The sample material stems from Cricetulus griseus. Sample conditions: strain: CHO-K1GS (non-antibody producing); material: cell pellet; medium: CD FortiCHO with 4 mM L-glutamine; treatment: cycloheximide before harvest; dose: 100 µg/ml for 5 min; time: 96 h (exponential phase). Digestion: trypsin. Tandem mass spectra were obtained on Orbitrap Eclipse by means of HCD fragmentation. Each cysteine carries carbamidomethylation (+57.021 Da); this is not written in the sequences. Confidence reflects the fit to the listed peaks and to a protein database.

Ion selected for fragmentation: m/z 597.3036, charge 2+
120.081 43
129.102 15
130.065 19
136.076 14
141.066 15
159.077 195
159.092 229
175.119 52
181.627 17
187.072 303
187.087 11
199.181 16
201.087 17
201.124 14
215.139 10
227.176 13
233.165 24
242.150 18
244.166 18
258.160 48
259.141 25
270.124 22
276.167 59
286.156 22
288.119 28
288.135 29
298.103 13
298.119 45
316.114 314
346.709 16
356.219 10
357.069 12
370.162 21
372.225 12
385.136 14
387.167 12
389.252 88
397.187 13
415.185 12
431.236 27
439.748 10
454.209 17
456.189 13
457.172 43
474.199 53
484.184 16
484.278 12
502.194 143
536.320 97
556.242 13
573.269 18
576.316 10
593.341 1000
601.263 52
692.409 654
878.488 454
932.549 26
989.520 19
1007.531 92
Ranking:
1. DAEWVGFITR [99%]
Backbone bonds with an ion: 8 of 9 | From protein: Acid ceramidase (Asah1, A0A9J7EZ11) | Location: 300-309 | Observed mass: 1192.593 Da
Assigned peaks:
120.081 43 F immonium
129.102 15 unknown
130.065 19 unknown
136.076 14 unknown
141.066 15 unknown
159.077 195 a2
159.092 229 W immonium
175.119 52 y1
181.627 17 unknown
187.072 303 b2
187.087 11 unknown
199.181 16 unknown
201.087 17 int. AE
201.124 14 unknown
215.139 10 int. IT
227.176 13 unknown
233.165 24 unknown
242.150 18 unknown
244.166 18 unknown
258.160 48 int. WV-CO
259.141 25 y2-NH3
270.124 22 unknown
276.167 59 y2
286.156 22 int. WV
288.119 28 a3
288.135 29 unknown
298.103 13 b3-H2O
298.119 45 unknown
316.114 314 b3
346.709 16 y6++
356.219 10 unknown
357.069 12 unknown
370.162 21 unknown
372.225 12 y3-NH3
385.136 14 unknown
387.167 12 int. AEW
389.252 88 y3
397.187 13 unknown
415.185 12 unknown
431.236 27 y7-NH3++
439.748 10 y7++
454.209 17 unknown
456.189 13 unknown
457.172 43 unknown
474.199 53 a4
484.184 16 b4-H2O
484.278 12 unknown
502.194 143 b4
536.320 97 y4
556.242 13 unknown
573.269 18 a5
576.316 10 y5-NH3
593.341 1000 y5
601.263 52 b5
692.409 654 y6
878.488 454 y7
932.549 26 unknown
989.520 19 y8-H2O
1007.531 92 y8